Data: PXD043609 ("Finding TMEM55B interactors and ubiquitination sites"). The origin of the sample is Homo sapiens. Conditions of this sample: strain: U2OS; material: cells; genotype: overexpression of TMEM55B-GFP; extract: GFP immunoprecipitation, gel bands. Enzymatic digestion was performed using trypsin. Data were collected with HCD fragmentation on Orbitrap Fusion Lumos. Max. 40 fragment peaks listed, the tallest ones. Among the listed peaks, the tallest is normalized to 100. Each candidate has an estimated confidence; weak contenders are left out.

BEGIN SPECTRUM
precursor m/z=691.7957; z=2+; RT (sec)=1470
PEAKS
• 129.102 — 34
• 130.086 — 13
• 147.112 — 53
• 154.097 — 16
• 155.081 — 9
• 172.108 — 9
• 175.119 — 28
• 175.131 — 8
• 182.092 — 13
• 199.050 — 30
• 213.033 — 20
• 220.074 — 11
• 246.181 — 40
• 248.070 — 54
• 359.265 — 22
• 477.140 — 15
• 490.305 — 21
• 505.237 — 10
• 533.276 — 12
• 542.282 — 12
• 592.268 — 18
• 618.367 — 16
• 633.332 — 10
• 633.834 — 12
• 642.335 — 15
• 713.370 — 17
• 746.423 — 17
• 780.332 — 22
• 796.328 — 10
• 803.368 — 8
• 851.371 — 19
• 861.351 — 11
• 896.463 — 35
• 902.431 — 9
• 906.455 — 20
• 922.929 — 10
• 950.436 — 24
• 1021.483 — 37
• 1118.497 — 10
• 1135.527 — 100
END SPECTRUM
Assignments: 147.112 (y1+ +K), 246.181 (y2+ +V), 359.265 (y3+ +I), 490.305 (y4+ +M), 618.367 (y5+ +Q), 746.423 (y6+ +Q), 906.455 (y7+ +C(+57.02)), 1021.483 (y8+ +D), 1135.527 (y9+ +N), 248.070 (b2+ +SC(+57.02)), 477.140 (b4+ +ND), 129.102 (y1-H2O+), 130.086 (y1-NH3+), 1118.497 (y9-NH3+), 220.074 (a2+)
What it could be:
* SC(+57.02)NDC(+57.02)QQMIVK: 99%
Chemical formula: C53H91N17O20S3 | Theoretical neutral mass: 1381.5788 Da | From protein: Sterol regulatory element-binding protein 2 (SREBF2, Q12772) | Protein positions: 1121-1131 | Taxon: Homo sapiens | Precursor neutral mass: 1381.577 Da | Order taken from the database: S1-C2